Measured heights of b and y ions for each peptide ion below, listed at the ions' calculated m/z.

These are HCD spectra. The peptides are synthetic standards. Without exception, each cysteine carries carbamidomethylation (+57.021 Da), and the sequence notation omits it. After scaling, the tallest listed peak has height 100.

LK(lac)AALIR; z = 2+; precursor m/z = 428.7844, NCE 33
175.1190	34	y1
272.1843	1	y5^2
288.2030	3	y2
314.2074	9	b2
372.2423	3	y6^2
385.2445	3	b3
401.2871	4	y3
456.2816	3	b4
472.3242	21	y4
543.3613	100	y5
569.3657	1	b5
743.4774	37	y6

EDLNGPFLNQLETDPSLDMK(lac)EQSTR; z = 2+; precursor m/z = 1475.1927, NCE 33
175.1190	12	y1
276.1666	6	y2
363.1987	14	y3
491.2572	14	y4
620.2998	12	y5
820.4159	8	y6
886.4305	5	b8
951.4564	29	y7
1066.4834	19	y8
1363.6522	100	y11
1478.6792	10	y12
1579.7268	16	y13
1708.7694	10	y14
1821.8535	10	y15

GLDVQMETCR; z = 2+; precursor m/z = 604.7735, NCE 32
171.1128	63	b2
175.1190	100	y1
286.1397	90	b3
335.1496	7	y2
385.2082	15	b4
436.1973	51	y3
513.2667	9	b5
565.2399	41	y4
696.2803	80	y5
824.3389	87	y6
923.4073	22	y7
1038.4343	46	y8

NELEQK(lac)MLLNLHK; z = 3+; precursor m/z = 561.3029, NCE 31
147.1128	76	y1
244.0928	83	b2
284.1717	71	y2
312.6950	3	y5^2
357.1768	40	b3
369.2371	8	y6^2
397.2558	25	y3
407.7007	4	b6^2
434.7573	4	y7^2
473.2209	7	b7^2
486.2195	14	b4
511.2987	49	y4
534.8154	20	y8^2
586.3050	2	b9^2
598.8446	6	y9^2
614.2780	9	b5
624.3828	56	y5
663.3659	14	y10^2
719.9080	34	y11^2
737.4669	100	y6
784.4293	5	y12^2
814.3941	13	b6
868.5073	82	y7
945.4346	1	b7
1068.6234	30	y8
1196.6820	5	y9

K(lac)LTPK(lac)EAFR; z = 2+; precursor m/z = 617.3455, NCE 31
175.1190	23	y1
314.2074	16	b2
322.1874	3	y2
393.2245	3	y3
410.2216	17	y6^2
415.2551	33	b3
460.7455	9	y7^2
522.2671	4	y4
530.2897	3	b8^2
722.3832	6	y5
819.4359	100	y6
920.4836	49	y7
1033.5676	11	y8

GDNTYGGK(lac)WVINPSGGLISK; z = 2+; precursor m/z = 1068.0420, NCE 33
147.1128	14	y1
234.1448	23	y2
287.0986	5	b3
347.2289	11	y3
388.1463	15	b4
460.3130	6	y4
517.3344	7	y5
551.2096	5	b5
574.3559	18	y6
661.3879	11	y7
758.4407	100	y8
872.4836	66	y9
985.5677	46	y10
1084.6361	31	y11
1270.7155	37	y12
1470.8315	6	y13
1527.8529	7	y14
1584.8744	18	y15

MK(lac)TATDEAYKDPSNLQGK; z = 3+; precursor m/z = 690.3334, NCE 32
147.1128	35	y1
204.1343	52	y2
332.1638	82	b2
372.2060	11	y7^2
433.2115	37	b3
445.2769	4	y4
493.7669	11	y9^2
504.2487	3	b4
575.2986	14	y10^2
610.8171	2	y11^2
646.3519	1	y6
663.7977	10	b11^2
675.3384	16	y12^2
720.3232	1	b6
732.8519	3	y13^2
743.4046	96	y7
755.8401	5	b13^2
783.3757	8	y14^2
818.8943	46	y15^2
849.3658	2	b7
858.4316	67	y8
869.4036	100	b15^2
869.4182	100	y16^2
969.4762	31	y17^2
986.5266	18	y9
1083.4663	4	b9
1149.5898	8	y10
1220.6270	12	y11
1349.6696	5	y12
1464.6965	4	y13
1565.7441	2	y14
1636.7812	4	y15

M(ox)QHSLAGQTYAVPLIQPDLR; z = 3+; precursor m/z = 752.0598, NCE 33
175.1190	7	y1
276.1013	1	b2
288.2030	24	y2
342.6603	1	b6^2
413.1602	2	b3
435.2003	6	b8^2
476.2847	9	y8^2
485.7242	14	b9^2
500.1922	2	b4
500.2827	9	y4
525.8190	1	y9^2
567.2559	3	b10^2
602.7744	3	b11^2
613.2762	4	b5
628.3413	8	y5
684.3134	8	b6
741.3348	3	b7
741.4254	14	y6
854.5094	6	y7
869.3934	9	b8
951.5622	100	y8
970.4411	11	b9
1050.6306	8	y9
1121.6677	7	y10
1133.5044	2	b10
1204.5415	8	b11
1284.7311	1	y11
1303.6100	4	b12

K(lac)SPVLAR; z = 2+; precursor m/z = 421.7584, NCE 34
175.1190	39	y1
246.1561	4	y2
278.1843	15	y5^2
288.1554	8	b2
359.2401	17	y3
385.2082	2	b3
458.3085	13	y4
555.3613	100	y5
642.3933	23	y6

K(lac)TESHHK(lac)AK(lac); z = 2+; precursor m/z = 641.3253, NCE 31
110.0706	11	imm. H
219.1339	100	y1
290.1711	84	y2
302.1711	30	b2
396.6854	1	b6^2
426.2221	1	y6^2
431.2137	16	b3
490.2871	28	y3
490.7434	11	y7^2
496.7434	57	b7^2
532.2620	59	b8^2
541.2673	18	y8^2
627.3461	36	y4
655.3046	15	b5
792.3635	44	b6
851.4370	28	y6
980.4796	40	y7
992.4796	40	b7
1063.5167	33	b8
1081.5272	46	y8

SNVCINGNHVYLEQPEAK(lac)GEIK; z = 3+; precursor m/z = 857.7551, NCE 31
147.1128	79	y1
202.0822	100	b2
260.1969	9	y2
301.1506	43	b3
359.2107	5	y6^2
389.2395	11	y3
446.2609	32	y4
472.2584	35	y8^2
536.2877	4	y9^2
574.2654	8	b5
646.3770	25	y5
657.3510	10	y11^2
717.4141	19	y6
846.4567	16	y7
863.4043	19	b15^2
943.5095	86	y8
999.5000	5	y17^2
1056.0420	9	y18^2
1071.5681	1	y9
1095.5000	1	b10
1156.5342	7	b20^2
1200.6107	14	y10
1313.6947	16	y11
1476.7581	11	y12
1500.6899	1	b13
1575.8264	1	y13

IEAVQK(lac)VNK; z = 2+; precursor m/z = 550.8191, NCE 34
147.1128	12	y1
243.1339	76	b2
261.1557	23	y2
314.1711	33	b3
344.7030	3	y5^2
360.2242	16	y3
394.2372	2	y6^2
413.2395	2	b4
560.3402	26	y4
688.3988	35	y5
741.4141	1	b6
787.4672	31	y6
858.5043	100	y7
987.5469	43	y8

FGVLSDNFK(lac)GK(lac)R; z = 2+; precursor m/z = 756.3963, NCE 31
175.1190	37	y1
205.0972	53	b2
304.1656	65	b3
375.2350	3	y2
417.2496	2	b4
432.2565	31	y3
504.2816	3	b5
504.7591	2	y7^2
548.2751	2	y8^2
569.2824	1	b10^2
604.8171	2	y9^2
619.3086	4	b6
632.3726	25	y4
654.3513	6	y10^2
733.3515	4	b7
779.4410	16	y5
893.4839	27	y6
1008.5109	29	y7
1095.5430	100	y8
1208.6270	33	y9
1307.6954	1	y10
1364.7168	4	y11